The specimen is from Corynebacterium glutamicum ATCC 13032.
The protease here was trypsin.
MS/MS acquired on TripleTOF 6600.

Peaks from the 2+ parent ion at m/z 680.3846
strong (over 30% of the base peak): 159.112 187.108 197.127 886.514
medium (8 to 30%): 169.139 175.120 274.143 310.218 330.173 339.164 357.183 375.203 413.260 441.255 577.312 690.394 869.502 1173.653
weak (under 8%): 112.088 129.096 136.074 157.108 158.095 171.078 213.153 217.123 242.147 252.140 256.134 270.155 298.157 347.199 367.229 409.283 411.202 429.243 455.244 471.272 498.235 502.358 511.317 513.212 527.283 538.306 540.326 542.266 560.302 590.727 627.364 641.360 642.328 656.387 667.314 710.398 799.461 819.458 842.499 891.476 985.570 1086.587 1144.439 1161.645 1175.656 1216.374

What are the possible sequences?
#1 SVSTVPVIMVTAR, probability 99%

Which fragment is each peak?
imm R-17: 112.09
y1-18: 157.11
y1-17: 158.10
a2: 159.11
y1: 175.12
b2: 187.11
internal-VP: 197.13
b3-18: 256.13
b3: 274.14
y3-17: 330.17
y3: 347.20
b4-18: 357.18
y4-17: 429.24
internal-PVIM: 441.26
y5: 577.31
y6: 690.39
y8-17: 869.50
y8: 886.51
y9: 985.57
y11: 1173.65

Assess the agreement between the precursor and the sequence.
m/z calculated: 680.3869. Resulting error: -3.3 ppm.